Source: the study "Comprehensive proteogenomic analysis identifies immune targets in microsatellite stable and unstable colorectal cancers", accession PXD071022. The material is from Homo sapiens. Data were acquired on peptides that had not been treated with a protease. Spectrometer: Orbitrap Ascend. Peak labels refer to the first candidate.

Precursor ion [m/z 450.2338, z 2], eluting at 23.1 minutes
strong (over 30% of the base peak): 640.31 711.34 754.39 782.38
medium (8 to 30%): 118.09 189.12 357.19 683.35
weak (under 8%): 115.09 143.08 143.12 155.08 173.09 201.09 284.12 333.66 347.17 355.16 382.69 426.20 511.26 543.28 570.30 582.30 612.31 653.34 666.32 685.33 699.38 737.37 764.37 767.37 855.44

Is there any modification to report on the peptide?
None to report.

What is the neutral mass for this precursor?
It is 898.453 Da, since (m/z − 1.00728) × 2 gives that value.

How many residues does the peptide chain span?
The peptide is 9 residues long.

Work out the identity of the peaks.
mz,ion
115.09,int. AA-28
118.09,y1
143.08,int. AA
155.08,int. PG
173.09,a2
189.12,y2
201.09,b2
284.12,int. PGE
347.17,b7-18^2
355.16,int. PGEA
357.19,b3
382.69,b8-18^2
426.20,int. PGEAA
511.26,b5
543.28,y6
612.31,a6
640.31,b6
683.35,a7
699.38,y7
711.34,b7
754.39,a8
764.37,b8-18
782.38,b8

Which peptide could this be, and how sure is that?
AERPGEAAV [99%]

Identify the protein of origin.
Myristoylated alanine-rich C-kinase substrate (MARCKS, P29966), residues 16 to 24.

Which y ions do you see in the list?
y1, y2, y6 and y7.